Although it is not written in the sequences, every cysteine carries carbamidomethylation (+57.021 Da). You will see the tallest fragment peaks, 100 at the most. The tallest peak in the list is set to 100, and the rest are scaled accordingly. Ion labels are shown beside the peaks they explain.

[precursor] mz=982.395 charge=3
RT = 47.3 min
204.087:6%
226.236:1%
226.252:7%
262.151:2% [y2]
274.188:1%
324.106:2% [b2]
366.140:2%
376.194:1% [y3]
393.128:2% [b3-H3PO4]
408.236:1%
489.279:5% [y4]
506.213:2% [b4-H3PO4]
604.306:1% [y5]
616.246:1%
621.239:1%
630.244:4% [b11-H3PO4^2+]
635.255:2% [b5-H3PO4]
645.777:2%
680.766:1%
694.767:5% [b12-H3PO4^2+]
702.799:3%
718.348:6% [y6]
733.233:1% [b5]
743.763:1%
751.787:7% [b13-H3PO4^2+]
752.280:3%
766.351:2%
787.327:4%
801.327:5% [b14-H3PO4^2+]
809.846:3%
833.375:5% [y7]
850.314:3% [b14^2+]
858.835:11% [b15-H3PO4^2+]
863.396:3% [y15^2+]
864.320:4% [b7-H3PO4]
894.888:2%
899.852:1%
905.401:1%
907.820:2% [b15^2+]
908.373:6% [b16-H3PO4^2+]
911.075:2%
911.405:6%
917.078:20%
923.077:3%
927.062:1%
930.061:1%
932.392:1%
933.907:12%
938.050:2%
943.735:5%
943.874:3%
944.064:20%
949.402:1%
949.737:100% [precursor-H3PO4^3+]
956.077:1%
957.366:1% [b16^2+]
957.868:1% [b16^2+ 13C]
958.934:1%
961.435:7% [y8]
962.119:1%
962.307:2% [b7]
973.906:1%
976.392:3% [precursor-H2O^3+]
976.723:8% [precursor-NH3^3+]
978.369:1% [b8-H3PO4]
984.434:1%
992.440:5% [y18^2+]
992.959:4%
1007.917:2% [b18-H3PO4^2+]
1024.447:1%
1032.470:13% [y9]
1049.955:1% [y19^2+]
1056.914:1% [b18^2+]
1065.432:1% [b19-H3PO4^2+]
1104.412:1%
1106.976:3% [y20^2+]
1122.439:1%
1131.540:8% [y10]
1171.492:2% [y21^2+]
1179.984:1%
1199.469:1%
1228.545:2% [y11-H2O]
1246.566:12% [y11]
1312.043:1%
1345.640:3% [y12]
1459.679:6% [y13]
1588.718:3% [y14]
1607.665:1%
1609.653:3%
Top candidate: S[Phospho]RS[Phospho]LENDNGSHENVDVAQDNDLNSR
Confidence: confident
Matched intensity: 65%; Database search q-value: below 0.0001; Observed mass: 2944.163 Da

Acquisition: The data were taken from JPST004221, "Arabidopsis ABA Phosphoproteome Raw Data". Sampled organism(s): Arabidopsis thaliana. Protein digestion was performed with trypsin. Fragmentation by HCD; spectra measured on Q Exactive.